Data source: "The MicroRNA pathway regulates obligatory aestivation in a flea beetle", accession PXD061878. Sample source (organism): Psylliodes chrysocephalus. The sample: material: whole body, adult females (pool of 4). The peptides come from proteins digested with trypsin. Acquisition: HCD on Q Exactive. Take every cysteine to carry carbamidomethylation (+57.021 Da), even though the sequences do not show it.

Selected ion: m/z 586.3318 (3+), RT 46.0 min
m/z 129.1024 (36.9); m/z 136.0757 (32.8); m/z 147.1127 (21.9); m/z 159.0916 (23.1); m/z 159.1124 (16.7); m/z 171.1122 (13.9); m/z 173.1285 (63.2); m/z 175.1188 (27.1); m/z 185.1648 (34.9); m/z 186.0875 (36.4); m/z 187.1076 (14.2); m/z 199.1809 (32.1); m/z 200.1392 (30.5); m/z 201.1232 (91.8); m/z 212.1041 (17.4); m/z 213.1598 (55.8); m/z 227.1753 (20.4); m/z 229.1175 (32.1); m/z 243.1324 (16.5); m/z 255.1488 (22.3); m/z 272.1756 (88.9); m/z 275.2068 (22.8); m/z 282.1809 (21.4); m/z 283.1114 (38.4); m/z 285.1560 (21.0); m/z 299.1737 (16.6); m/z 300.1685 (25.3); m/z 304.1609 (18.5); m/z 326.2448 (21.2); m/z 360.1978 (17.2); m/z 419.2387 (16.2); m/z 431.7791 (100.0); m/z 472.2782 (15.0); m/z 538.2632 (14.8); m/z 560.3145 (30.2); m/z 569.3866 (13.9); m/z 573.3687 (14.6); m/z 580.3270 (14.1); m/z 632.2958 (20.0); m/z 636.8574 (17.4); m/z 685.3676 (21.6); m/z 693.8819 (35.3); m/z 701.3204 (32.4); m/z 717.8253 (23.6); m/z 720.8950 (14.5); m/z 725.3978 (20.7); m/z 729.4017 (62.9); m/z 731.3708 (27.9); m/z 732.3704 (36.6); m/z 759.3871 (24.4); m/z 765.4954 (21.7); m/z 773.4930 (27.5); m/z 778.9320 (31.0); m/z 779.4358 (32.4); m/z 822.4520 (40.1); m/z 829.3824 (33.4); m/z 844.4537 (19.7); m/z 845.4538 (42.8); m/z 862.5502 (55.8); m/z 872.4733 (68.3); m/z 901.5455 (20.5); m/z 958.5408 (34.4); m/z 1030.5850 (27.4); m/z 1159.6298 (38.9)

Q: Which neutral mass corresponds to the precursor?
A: (m/z − 1.00728) × 3 = 1755.974 Da.

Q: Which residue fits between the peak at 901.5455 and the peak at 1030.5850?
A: A residue mass of 129.0426, that of glutamate (E), matches the observed gap of 129.0395.

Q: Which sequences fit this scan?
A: LSVANIEEQTVNAIKK (very high)

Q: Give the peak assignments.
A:
y1	147.11
y2	275.21
y5	573.37
y7	773.49
y8	901.55
y9	1030.59
y10	1159.63
y11^2	636.86
y12^2	693.88
y13^2	729.40
y14^2	778.93
y15^2	822.45
b2	201.12
y1-18	129.10
y12-17^2	685.37
y13-17^2	720.90
b3-18	282.18
a2	173.13
int(VAN)	285.16
int(ANI)	299.17
y14^2 M+1	779.44
Further peaks fit a co-eluting peptide: VLILVVNDER (2+), giving y1 175.12, b2 213.16, y2 304.16, b3 326.24, y5 632.30, y6 731.37, y7 844.45